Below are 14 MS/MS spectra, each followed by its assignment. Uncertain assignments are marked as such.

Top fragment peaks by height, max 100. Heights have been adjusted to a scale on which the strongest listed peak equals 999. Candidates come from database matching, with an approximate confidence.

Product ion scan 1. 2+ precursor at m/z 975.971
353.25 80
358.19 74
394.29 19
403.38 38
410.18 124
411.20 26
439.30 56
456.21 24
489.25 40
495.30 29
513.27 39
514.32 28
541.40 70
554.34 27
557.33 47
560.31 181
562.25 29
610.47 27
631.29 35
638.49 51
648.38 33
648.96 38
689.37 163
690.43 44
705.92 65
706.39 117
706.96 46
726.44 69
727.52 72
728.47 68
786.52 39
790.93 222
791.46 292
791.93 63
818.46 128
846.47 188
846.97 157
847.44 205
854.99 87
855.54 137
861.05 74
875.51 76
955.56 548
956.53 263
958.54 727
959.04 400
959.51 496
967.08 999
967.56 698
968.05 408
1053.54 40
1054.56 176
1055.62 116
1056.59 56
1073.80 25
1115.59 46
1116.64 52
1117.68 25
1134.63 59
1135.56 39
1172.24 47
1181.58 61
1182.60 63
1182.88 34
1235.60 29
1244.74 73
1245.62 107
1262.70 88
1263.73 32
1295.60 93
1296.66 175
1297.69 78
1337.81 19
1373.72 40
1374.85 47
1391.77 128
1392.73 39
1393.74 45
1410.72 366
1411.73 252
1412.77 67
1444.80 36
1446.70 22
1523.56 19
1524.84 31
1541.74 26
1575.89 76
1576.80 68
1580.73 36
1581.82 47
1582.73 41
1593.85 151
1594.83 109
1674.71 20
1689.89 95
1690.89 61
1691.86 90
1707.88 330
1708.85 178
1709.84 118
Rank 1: ELQGLNNQVHQ(deam)EAMNPK
Certainty: 0.90
Alternatives: none close
PTMs: deamidation on Q11
Cleavages seen: 13 of 16
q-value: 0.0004
Precursor neutral mass: 1949.927 Da
Residues the ladder does not order: E1-L2, G4-L5, P16-K17
Annotation: 353.25 -> b3-18; 358.19 -> y3; 410.18 -> b4-18; 489.25 -> y4; 541.40 -> b5; 560.31 -> y5; 638.49 -> b6-17; 648.96 -> y11^2+; 689.37 -> y6; 690.43 -> y6 isotope; 705.92 -> y12^2+; 790.93 -> y14^2+; 818.46 -> y7; 955.56 -> y8; 956.53 -> y8 isotope; 967.08 -> parent-18^2+; 1054.56 -> y9; 1055.62 -> y9 isotope; 1115.59 -> b10-18; 1116.64 -> b10-17; 1117.68 -> b10-17 isotope; 1182.60 -> y10; 1244.74 -> b11-18; 1245.62 -> b11-17; 1262.70 -> b11; 1263.73 -> b11 isotope; 1296.66 -> y11; 1297.69 -> y11 isotope; 1373.72 -> b12-18; 1391.77 -> b12; 1393.74 -> y12-17; 1410.72 -> y12; 1411.73 -> y12 isotope; 1444.80 -> b13-18; 1575.89 -> b14-18; 1580.73 -> y14; 1593.85 -> b14; 1594.83 -> b14 isotope; 1689.89 -> b15-18; 1691.86 -> y15-17; 1707.88 -> b15; 1708.85 -> y15; 1709.84 -> y15 isotope

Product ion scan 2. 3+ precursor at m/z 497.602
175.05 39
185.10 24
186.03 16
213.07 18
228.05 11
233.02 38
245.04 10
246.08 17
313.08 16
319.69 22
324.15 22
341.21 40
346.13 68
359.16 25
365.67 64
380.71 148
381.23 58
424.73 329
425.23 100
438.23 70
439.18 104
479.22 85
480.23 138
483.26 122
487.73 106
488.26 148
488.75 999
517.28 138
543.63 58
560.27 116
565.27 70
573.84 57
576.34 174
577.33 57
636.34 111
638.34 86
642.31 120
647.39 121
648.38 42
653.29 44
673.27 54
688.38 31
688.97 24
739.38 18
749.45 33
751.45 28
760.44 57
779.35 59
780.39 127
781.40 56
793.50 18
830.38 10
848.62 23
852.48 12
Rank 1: EDVLGGAPIISGYAK at M+1
Certainty: 0.99
Alternatives: none close
PTMs: none
Cleavages seen: 10 of 14
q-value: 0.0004
Precursor neutral mass: 1489.784 Da (M+1 peak)
Residues the ladder does not order: E1-D2, G6-A7, Y13-K15
Annotation: 245.04 -> b2; 319.69 -> y6^2+; 381.23 -> y3; 424.73 -> y8^2+; 438.23 -> y4; 439.18 -> b4-18; 480.23 -> y10-17^2+ or y10-18^2+; 483.26 -> b10^2+; 488.75 -> y10^2+; 517.28 -> y11^2+; 573.84 -> y12^2+; 638.34 -> y6; 642.31 -> b7; 739.38 -> b8; 751.45 -> y7; 848.62 -> y8; 852.48 -> b9

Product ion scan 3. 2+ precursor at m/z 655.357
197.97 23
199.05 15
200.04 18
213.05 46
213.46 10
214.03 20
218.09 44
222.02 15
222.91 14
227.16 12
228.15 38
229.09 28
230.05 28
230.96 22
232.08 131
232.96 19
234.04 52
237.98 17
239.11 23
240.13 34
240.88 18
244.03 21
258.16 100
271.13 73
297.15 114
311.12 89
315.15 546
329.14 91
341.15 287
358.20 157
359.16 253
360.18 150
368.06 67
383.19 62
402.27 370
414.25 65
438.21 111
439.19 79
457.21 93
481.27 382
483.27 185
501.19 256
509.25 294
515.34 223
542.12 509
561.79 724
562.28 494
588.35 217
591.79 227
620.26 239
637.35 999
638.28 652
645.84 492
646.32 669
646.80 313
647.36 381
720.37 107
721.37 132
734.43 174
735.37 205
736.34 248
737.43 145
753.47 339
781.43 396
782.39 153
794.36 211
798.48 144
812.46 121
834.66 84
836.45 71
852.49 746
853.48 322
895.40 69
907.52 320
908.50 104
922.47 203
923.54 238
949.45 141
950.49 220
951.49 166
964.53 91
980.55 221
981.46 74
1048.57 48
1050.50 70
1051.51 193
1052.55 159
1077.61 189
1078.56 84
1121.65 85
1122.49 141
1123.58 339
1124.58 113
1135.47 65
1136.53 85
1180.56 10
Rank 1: SVAAQAEHLGIGR at M+1
Certainty: 0.99
Alternatives: none close
PTMs: none
Cleavages seen: 9 of 12
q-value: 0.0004
Precursor neutral mass: 1308.699 Da (M+1 peak)
Residues the ladder does not order: S1-V2, E7-H8, G12-R13
Annotation: 232.08 -> y2; 240.13 -> b3-18; 258.16 -> b3; 311.12 -> b4-18; 329.14 -> b4; 402.27 -> y4; 457.21 -> b5; 515.34 -> y5; 561.79 -> y11^2+; 645.84 -> parent-18^2+; 781.43 -> y7; 782.39 -> y7 isotope; 794.36 -> b8; 852.49 -> y8; 853.48 -> y8 isotope; 907.52 -> b9; 908.50 -> b9 isotope; 964.53 -> b10; 980.55 -> y9; 981.46 -> y9 isotope; 1051.51 -> y10; 1052.55 -> y10 isotope; 1077.61 -> b11; 1078.56 -> b11 isotope; 1122.49 -> y11

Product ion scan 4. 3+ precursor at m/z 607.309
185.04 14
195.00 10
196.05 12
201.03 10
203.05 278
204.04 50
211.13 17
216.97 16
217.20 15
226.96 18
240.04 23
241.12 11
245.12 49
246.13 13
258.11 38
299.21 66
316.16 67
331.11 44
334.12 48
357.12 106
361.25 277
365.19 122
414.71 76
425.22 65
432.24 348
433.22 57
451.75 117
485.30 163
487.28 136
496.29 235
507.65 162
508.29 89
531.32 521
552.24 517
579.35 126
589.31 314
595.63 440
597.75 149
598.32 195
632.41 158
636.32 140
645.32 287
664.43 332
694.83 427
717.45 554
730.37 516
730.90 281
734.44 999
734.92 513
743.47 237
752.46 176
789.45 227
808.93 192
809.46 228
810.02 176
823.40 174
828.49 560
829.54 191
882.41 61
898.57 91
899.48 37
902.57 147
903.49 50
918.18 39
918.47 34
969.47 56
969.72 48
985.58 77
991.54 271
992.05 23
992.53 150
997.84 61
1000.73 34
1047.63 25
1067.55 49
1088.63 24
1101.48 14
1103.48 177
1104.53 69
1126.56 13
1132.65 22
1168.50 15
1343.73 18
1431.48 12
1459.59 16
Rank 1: NALGEFPVPAAFISAMPS at M+1
Certainty: 0.90
Alternatives: none close
PTMs: none
Cleavages seen: 10 of 17
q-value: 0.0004
Precursor neutral mass: 1818.905 Da (M+1 peak)
Residues the ladder does not order: N1-L3, G4-E5, P9-A10, F12-I13, S14-A15, P17-S18
Annotation: 203.05 -> y2; 299.21 -> b3; 316.16 -> y3-18; 334.12 -> y3; 365.19 -> b7^2+; 485.30 -> b5; 632.41 -> b6; 664.43 -> b13^2+; 734.44 -> b15-18^2+ or y7-18; 743.47 -> b15^2+; 752.46 -> y7; 808.93 -> b16^2+; 823.40 -> y8; 828.49 -> b8; 829.54 -> b8 isotope; 991.54 -> y10; 1067.55 -> b11

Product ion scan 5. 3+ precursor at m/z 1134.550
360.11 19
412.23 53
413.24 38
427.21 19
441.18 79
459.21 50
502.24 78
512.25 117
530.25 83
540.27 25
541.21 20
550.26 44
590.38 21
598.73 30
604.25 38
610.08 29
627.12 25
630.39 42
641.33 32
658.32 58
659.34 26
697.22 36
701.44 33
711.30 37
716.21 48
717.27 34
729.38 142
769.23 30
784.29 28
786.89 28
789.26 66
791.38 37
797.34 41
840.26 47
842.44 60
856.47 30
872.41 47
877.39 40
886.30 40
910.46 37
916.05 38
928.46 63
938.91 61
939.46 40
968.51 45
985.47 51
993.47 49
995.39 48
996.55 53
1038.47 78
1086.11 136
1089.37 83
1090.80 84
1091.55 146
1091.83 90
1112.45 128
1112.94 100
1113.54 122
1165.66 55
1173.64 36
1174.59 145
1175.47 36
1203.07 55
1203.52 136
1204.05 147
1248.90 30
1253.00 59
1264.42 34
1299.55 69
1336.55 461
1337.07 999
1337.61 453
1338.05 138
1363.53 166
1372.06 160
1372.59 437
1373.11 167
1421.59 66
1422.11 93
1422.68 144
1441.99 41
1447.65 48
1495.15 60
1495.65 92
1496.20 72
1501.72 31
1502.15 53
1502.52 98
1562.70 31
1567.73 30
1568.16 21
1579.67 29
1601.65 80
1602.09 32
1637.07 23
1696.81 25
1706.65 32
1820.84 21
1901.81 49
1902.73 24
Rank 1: KAPDFVAPAVMPNNEIQEQFHFSQ(deam)YIHDK
Certainty: 0.65
Alternatives: KAPDFVAPAVMPNNEIQEQ(deam)FHFSQYIHDK 0.15
Precursor neutral mass: 3400.628 Da
Annotation (best match): 412.23 -> b4; 512.25 -> y4; 641.33 -> b6-17; 711.30 -> b7-18; 729.38 -> b7; 791.38 -> b15^2+; 996.55 -> b10; 1038.47 -> y8; 1086.11 -> b28^3+ or y28-18^3+; 1089.37 -> y17^2+; 1091.83 -> y28^3+; 1203.52 -> y19^2+; 1253.00 -> y20^2+; 1337.07 -> y22^2+; 1372.59 -> y23^2+; 1422.11 -> y24^2+; 1495.65 -> y25^2+; 1502.52 -> b26^2+; 1579.67 -> y12; 1601.65 -> y27^2+; 1820.84 -> y14

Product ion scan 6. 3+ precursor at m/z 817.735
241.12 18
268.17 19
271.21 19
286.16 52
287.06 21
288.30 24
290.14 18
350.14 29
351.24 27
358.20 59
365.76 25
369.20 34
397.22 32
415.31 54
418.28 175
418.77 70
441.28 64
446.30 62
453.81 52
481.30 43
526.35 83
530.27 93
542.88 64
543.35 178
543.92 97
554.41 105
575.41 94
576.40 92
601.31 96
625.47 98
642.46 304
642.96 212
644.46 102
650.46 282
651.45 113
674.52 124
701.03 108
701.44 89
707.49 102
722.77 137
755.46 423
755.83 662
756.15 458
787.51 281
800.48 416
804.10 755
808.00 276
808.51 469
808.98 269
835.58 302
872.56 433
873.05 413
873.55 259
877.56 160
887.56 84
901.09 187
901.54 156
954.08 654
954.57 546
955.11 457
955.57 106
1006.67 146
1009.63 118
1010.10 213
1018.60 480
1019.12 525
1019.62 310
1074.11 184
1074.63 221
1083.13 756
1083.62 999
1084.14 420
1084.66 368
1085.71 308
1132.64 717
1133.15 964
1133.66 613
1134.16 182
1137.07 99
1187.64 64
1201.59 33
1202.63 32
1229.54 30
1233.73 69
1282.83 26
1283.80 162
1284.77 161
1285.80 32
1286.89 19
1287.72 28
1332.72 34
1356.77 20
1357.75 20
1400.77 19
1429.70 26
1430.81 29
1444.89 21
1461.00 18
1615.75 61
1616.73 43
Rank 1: SVVEEYLDDLHDEAPLALHER at M+1
Certainty: 0.99
Alternatives: none close
PTMs: none
Cleavages seen: 12 of 20
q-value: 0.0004
Precursor neutral mass: 2450.183 Da (M+1 peak)
Residues the ladder does not order: S1-V2, L7-D9, H11-E13, P15-L16, H19-R21
Annotation: 397.22 -> b4-18; 415.31 -> b4; 418.28 -> y7^2+; 441.28 -> y3; 453.81 -> y8^2+; 526.35 -> b5-18; 554.41 -> y4; 625.47 -> y5; 644.46 -> y11^2+; 701.03 -> y12^2+; 707.49 -> b6; 755.46 -> y19^3+; 808.51 -> b14^2+; 835.58 -> y7; 872.56 -> y15^2+; 954.08 -> y16^2+; 1009.63 -> y17-18^2+; 1018.60 -> y17^2+; 1074.11 -> b19^2+ or y18-18^2+; 1083.13 -> y18^2+; 1132.64 -> y19^2+; 1287.72 -> y11; 1400.77 -> y12; 1615.75 -> b14; 1616.73 -> b14 isotope

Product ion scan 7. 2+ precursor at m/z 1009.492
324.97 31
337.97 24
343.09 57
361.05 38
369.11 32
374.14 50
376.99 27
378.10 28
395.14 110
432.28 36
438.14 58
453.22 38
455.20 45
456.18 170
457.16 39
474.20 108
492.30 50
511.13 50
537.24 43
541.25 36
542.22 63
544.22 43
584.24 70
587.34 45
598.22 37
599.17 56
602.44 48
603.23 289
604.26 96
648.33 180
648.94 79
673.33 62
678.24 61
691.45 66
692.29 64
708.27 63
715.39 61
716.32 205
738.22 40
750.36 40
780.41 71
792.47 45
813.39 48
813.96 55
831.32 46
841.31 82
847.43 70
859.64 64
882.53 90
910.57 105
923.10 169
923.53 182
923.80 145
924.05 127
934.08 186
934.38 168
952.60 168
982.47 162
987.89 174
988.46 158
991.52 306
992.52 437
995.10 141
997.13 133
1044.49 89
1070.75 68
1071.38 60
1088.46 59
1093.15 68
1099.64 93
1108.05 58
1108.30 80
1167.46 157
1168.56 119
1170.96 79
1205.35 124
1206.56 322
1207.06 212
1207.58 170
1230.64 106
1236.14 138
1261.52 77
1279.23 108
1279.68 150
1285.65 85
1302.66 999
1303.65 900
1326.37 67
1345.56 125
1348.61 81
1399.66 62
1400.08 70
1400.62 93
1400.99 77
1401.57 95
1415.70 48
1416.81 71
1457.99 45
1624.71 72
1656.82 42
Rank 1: (carb)-ESTLELPGNFSYELTFK
Certainty: 0.40
Alternatives: none close
Precursor neutral mass: 2016.969 Da
Annotation: 343.09 -> b3-18; 361.05 -> b3; 378.10 -> y3-17; 395.14 -> y3; 456.18 -> b4-18; 457.16 -> b4-18 isotope; 474.20 -> b4; 603.23 -> b5; 604.26 -> b5 isotope; 716.32 -> b6; 813.39 -> b7; 923.53 -> y16^2+; 1205.35 -> y10; 1285.65 -> y11-17; 1302.66 -> y11; 1303.65 -> y11 isotope; 1415.70 -> y12

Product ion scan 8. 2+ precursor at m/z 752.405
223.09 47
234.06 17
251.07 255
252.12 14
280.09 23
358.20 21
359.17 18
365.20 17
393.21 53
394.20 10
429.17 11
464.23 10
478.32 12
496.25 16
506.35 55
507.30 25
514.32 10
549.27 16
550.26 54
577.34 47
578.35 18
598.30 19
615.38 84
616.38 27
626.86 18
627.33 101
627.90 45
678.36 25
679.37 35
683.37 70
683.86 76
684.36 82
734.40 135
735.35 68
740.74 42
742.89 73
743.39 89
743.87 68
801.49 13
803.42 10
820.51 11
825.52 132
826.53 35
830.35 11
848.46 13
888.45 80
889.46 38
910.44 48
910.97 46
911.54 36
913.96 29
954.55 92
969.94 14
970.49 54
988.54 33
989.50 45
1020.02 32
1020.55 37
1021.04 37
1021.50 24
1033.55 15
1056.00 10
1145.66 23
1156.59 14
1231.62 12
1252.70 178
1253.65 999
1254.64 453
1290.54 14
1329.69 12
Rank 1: HLPSN(deam)EPIPMLVR
Certainty: 0.98
Alternatives: none close
PTMs: deamidation on N5
Cleavages seen: 6 of 12
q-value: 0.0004
Precursor neutral mass: 1502.795 Da
Residues the ladder does not order: P3-N5, P7-I8, P9-V12
Annotation: 223.09 -> a2; 251.07 -> b2; 550.26 -> b5; 615.38 -> y5; 616.38 -> y5 isotope; 627.33 -> y11^2+; 679.37 -> b6; 684.36 -> y12^2+; 743.39 -> parent-18^2+; 825.52 -> y7; 826.53 -> y7 isotope; 889.46 -> b8; 954.55 -> y8; 1253.65 -> y11; 1254.64 -> y11 isotope; 1329.69 -> b12

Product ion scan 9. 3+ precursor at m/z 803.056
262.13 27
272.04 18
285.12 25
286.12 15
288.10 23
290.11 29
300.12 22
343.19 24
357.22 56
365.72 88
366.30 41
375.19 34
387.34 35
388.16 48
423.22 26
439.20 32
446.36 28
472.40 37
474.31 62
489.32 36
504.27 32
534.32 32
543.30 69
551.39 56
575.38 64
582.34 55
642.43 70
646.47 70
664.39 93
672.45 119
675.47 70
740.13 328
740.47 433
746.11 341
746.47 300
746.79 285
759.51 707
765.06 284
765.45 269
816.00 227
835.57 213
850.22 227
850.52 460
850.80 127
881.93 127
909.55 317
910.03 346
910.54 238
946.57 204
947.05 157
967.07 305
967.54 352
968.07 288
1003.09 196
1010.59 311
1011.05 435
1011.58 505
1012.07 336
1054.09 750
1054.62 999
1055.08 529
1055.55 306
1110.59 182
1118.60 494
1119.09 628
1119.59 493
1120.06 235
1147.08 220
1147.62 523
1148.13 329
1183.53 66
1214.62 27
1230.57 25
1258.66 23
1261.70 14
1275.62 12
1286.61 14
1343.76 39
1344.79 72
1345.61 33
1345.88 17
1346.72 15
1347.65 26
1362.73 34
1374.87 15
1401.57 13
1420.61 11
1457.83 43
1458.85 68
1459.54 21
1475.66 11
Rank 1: AVESSDGMTADWAHLPHELLAR at M+1
Certainty: 0.99
Alternatives: none close
PTMs: none
Cleavages seen: 10 of 21
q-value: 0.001
Precursor neutral mass: 2406.146 Da (M+1 peak)
Residues the ladder does not order: A1-V2, G7-T9, D11-A13, H14-L15, P16-E18, L19-R22
Annotation: 300.12 -> b3; 387.34 -> b4; 472.40 -> y4; 474.31 -> b5; 543.30 -> y9^2+; 746.11 -> y20^3+; 765.06 -> y13^2+; 835.57 -> y7; 850.22 -> a9; 909.55 -> y16^2+; 967.07 -> y17^2+; 1010.59 -> y18^2+; 1054.09 -> y19^2+; 1118.60 -> y20^2+; 1457.83 -> y12

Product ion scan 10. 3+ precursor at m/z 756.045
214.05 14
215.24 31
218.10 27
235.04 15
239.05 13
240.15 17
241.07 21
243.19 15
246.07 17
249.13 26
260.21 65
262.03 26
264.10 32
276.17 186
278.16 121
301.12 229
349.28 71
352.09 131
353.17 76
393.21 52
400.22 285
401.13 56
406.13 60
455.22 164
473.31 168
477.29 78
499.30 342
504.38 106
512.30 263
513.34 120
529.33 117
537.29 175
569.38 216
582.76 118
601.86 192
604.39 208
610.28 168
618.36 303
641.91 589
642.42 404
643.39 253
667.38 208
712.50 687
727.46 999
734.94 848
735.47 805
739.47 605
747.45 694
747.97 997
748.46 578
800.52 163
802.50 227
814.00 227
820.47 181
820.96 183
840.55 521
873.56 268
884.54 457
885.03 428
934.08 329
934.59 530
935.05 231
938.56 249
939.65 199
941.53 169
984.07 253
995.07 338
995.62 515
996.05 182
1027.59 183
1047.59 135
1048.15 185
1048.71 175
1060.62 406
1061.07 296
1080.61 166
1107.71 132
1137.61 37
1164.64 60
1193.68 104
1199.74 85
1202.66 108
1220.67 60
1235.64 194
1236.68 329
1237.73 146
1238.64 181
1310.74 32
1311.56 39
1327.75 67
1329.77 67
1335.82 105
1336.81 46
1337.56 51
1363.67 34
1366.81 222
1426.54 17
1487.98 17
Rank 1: (carb)-EQVVQNLVNMEVLSQYAMK
Certainty: 0.85
Alternatives: none close
PTMs: carbamylation on the N-terminus
Cleavages seen: 15 of 18
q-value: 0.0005
Precursor neutral mass: 2265.113 Da
Residues the ladder does not order: N6-V8, M10-E11
Annotation: 260.21 -> y2-18; 278.16 -> y2; 301.12 -> b2; 349.28 -> y3; 400.22 -> b3; 401.13 -> b3 isotope; 477.29 -> b8^2+; 499.30 -> b4; 512.30 -> y4; 513.34 -> y4 isotope; 610.28 -> b5-17; 727.46 -> y6; 814.00 -> b14^2+; 820.47 -> y14^2+; 840.55 -> y7; 884.54 -> y15^2+; 934.08 -> y16^2+; 995.07 -> b17^2+; 1047.59 -> y18^2+; 1060.62 -> b18^2+; 1199.74 -> y10; 1310.74 -> b11-17; 1327.75 -> b11

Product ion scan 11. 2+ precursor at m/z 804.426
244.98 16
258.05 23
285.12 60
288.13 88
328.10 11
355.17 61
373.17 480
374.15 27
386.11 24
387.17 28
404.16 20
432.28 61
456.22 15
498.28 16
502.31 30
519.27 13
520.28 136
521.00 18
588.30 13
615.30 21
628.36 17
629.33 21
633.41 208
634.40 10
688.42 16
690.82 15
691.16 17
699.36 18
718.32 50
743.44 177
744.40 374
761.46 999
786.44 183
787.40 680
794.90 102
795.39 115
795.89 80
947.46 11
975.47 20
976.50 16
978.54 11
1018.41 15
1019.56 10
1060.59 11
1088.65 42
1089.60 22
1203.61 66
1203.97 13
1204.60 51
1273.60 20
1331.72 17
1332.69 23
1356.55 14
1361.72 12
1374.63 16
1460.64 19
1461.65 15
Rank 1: AVRETAALYLDQEK at M+1
Certainty: 0.90
Alternatives: none close
PTMs: none
Cleavages seen: 2 of 13
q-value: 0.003
Precursor neutral mass: 1606.837 Da (M+1 peak)
Residues the ladder does not order: A1-L10, Q12-K14
Annotation: 258.05 -> y2-18; 386.11 -> y3-18; 387.17 -> y3-17; 502.31 -> y4-17; 615.30 -> y5-17; 794.90 -> parent-18^2+; 1088.65 -> b10; 1089.60 -> b10 isotope; 1203.61 -> b11

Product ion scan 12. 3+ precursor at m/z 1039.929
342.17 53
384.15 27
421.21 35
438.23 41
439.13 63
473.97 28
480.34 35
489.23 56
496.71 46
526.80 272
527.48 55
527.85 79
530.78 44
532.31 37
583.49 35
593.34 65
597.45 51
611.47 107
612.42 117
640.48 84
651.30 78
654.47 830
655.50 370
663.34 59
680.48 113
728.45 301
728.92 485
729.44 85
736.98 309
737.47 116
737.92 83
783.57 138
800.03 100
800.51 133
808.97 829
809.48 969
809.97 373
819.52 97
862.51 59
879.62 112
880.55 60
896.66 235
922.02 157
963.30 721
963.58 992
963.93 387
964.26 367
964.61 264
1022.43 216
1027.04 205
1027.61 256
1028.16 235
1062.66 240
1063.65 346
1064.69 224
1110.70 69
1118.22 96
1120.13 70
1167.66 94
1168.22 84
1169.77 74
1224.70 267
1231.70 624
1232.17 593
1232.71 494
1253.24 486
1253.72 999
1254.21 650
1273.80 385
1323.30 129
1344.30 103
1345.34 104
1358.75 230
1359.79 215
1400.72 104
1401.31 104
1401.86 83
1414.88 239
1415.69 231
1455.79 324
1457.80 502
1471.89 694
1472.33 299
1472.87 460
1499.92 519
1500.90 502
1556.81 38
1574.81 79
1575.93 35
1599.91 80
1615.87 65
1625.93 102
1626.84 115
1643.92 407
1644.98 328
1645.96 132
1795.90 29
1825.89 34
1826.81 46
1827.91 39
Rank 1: VEILRGPNIAPLPEGSPPPERIEGPVLIR at M+2
Certainty: 0.99
Alternatives: none close
PTMs: none
Cleavages seen: 17 of 28
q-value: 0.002
Precursor neutral mass: 3116.765 Da (M+2 peak)
Residues the ladder does not order: V1-E2, L4-R5, P7-N8, P11-L12, P13-E14, P17-E20, P25-L27, I28-R29
Annotation: 342.17 -> b3; 526.80 -> y9^2+; 532.31 -> b10^2+; 583.49 -> a5; 593.34 -> b5-18; 597.45 -> y5; 611.47 -> b5; 654.47 -> y6; 655.50 -> y6 isotope; 736.98 -> y13^2+; 783.57 -> y7; 800.03 -> y15-18^2+; 808.97 -> y15^2+; 879.62 -> b8; 880.55 -> b8 isotope; 896.66 -> y8; 922.02 -> y17^2+; 963.58 -> y27^3+; 1027.04 -> y19^2+; 1062.66 -> y20^2+; 1063.65 -> b10; 1064.69 -> b10 isotope; 1224.70 -> y23^2+; 1231.70 -> b23^2+; 1253.24 -> y24^2+; 1273.80 -> b12; 1414.88 -> b27^2+; 1472.87 -> y13; 1499.92 -> b14; 1500.90 -> b14 isotope; 1556.81 -> b15; 1599.91 -> y15-17; 1625.93 -> b16-18; 1643.92 -> b16; 1644.98 -> b16 isotope

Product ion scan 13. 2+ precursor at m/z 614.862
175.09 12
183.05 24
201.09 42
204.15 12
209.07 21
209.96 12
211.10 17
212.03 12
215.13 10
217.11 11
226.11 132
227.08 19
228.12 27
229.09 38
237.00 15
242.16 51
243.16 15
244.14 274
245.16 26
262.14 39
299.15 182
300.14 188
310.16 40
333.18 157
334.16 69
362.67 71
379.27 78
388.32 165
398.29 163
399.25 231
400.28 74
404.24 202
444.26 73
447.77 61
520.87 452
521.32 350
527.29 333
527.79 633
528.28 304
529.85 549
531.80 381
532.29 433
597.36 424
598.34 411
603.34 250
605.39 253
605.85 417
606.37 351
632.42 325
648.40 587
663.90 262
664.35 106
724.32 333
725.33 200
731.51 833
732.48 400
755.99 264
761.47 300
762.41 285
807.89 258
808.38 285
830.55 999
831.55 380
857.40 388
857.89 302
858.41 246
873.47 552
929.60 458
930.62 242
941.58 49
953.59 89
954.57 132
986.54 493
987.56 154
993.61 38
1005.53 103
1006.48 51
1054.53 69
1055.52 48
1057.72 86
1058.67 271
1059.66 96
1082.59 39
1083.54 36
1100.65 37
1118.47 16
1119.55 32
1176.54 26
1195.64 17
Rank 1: AVQ(deam)VVVEDLKK
Certainty: 0.95
Alternatives: none close
PTMs: deamidation on Q3
Cleavages seen: 8 of 10
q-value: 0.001
Precursor neutral mass: 1227.709 Da
Residues the ladder does not order: A1-V2, E7-D8
Annotation: 300.14 -> b3; 388.32 -> y3; 399.25 -> b4; 400.28 -> b4 isotope; 529.85 -> y9^2+; 597.36 -> b6; 605.85 -> parent-18^2+; 632.42 -> y5; 731.51 -> y6; 732.48 -> y6 isotope; 830.55 -> y7; 831.55 -> y7 isotope; 929.60 -> y8; 930.62 -> y8 isotope; 954.57 -> b9; 1058.67 -> y9; 1059.66 -> y9 isotope; 1082.59 -> b10

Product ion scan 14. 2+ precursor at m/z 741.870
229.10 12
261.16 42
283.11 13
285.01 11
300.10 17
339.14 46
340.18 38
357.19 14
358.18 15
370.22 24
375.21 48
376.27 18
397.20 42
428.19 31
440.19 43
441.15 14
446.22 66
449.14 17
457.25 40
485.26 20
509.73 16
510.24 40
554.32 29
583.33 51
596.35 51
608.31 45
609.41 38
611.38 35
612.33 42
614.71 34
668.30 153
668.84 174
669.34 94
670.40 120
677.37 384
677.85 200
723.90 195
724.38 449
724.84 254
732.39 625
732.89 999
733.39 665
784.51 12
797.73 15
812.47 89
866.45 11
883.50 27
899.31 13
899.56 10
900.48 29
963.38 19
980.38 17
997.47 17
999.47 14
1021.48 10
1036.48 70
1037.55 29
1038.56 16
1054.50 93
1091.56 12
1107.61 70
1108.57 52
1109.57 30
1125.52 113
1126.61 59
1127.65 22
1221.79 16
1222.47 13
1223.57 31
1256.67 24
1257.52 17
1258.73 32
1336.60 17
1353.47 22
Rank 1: KPMAGNNVSHANNK at M+1
Certainty: 0.99
Alternatives: none close
PTMs: none
Cleavages seen: 11 of 13
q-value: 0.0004
Precursor neutral mass: 1481.725 Da (M+1 peak)
Residues the ladder does not order: N7-V8, N13-K14
Annotation: 261.16 -> y2; 339.14 -> b3-18; 375.21 -> y3; 446.22 -> y4; 457.25 -> a5; 485.26 -> b5; 583.33 -> y5; 668.30 -> b13^2+ or y13-18^2+; 670.40 -> y6; 677.37 -> y13^2+; 732.39 -> parent-18^2+; 812.47 -> b8; 883.50 -> y8; 1054.50 -> y10; 1125.52 -> y11; 1126.61 -> y11 isotope; 1256.67 -> y12; 1257.52 -> y12 isotope

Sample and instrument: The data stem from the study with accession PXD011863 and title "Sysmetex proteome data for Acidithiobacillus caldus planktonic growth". The sample derives from Acidithiobacillus caldus. The proteins underwent trypsin digestion. Spectrometer: LTQ Orbitrap Elite. Low-resolution MS/MS; allow 0.5 m/z on fragment masses.